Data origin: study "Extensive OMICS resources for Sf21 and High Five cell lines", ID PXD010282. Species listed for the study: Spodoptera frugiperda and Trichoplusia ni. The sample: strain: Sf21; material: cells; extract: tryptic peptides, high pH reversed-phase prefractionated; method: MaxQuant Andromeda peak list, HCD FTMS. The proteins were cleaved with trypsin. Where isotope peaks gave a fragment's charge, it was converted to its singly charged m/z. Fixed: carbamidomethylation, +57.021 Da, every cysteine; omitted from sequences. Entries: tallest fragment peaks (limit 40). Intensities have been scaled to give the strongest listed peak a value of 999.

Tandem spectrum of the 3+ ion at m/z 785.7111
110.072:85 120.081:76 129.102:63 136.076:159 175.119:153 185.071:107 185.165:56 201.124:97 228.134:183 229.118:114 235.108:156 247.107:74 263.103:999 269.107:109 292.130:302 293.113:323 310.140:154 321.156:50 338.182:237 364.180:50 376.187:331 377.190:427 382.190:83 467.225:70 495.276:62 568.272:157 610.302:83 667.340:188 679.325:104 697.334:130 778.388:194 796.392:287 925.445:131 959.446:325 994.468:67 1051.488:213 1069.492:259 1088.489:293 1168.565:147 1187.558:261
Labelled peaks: 175.119 = y1 +R, 338.182 = y2 +Y, 467.225 = y3 +E, 568.272 = y4 +T, 667.340 = y5 +V, 959.446 = y7 +YE, 1088.489 = y8 +E, 1187.558 = y9 +V, 269.107 = b2 +HM, 382.190 = b3 +I, 495.276 = b4 +I, 610.302 = b5 +D, 697.334 = b6 +S, 925.445 = b8 +VE, 1069.492 = b10 +SG, 1168.565 = b11 +V, 321.156 = y2-NH3, 364.180 = b3-H2O, 679.325 = b6-H2O, 778.388 = b7-H2O, 994.468 = b9-H2O, 1051.488 = b10-H2O, 201.124 = internal VT, 229.118 = internal ID, 293.113 = internal EY, 110.072 = H immonium, 136.076 = Y immonium
Top candidate: HMIIDSVESGVVEYEVTEYR (0.99)
Monoisotopic mass: 2354.1100 Da | Error: +0.6 ppm | Species: Spodoptera frugiperda | Order not fixed by the main ion series: H1-M2, V7-E8, S9-G10, Y14-E15